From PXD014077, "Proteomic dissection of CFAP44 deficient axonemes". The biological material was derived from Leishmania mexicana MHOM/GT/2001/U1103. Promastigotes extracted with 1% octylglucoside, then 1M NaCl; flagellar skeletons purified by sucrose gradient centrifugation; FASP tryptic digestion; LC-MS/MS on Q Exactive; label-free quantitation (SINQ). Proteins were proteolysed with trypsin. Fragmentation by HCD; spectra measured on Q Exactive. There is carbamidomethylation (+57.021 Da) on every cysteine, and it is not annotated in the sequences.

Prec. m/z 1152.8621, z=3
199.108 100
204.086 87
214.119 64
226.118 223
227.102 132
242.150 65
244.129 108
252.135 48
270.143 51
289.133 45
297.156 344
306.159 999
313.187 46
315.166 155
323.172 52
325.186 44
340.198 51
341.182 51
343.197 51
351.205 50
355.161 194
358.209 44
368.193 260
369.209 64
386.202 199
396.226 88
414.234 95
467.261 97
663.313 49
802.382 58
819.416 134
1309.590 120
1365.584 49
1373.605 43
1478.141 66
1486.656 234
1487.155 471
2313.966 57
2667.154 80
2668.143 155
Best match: AAATAVPEQPTYNSSAAMWMTTNQDRELDMR, 0.90
Mass error: +2.9 ppm | From protein: Uncharacterized protein (LMXM_31_0350, E9B2F6) | Neutral mass: 3455.564 Da
Matched peaks: PT internal 199.108, b3 214.119, QP internal 226.118, PE internal 227.102, AAT internal 244.129, y2-NH3 289.133, b4-H2O 297.156, y2 306.159, b4 315.166, ATAV internal 343.197, PEQ internal 355.161, a5 358.209, b5-H2O 368.193, b5 386.202, b6-H2O 467.261, y5 663.313, y6-NH3 802.382, y6 819.416, y23++ 1373.605, y25-NH3++ 1478.141, y25++ 1486.656, y25++ M+1 1487.155